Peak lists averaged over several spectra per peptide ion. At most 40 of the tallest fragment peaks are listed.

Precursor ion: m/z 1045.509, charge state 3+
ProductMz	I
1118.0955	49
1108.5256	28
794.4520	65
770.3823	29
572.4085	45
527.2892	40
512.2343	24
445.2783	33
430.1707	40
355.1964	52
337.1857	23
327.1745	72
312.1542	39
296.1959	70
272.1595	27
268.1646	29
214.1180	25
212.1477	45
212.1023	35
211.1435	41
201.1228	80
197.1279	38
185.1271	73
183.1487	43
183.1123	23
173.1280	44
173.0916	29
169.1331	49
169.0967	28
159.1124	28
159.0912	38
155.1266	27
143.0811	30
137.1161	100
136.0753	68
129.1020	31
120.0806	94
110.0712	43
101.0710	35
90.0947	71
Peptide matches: {"EYHLLNPVIVDC[+57.0215]TSSQAVADQYADFLR[+10.0083]": 0.60}
Peak labels: imm. Q 101.07, imm. H 110.07, imm. F 120.08, imm. Y 136.08, y1 185.13, b3 430.17, y3 445.28, internal YHLL 527.29, b6 770.38, y9 1108.53

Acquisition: Species: Escherichia coli. Frag. method: HCD.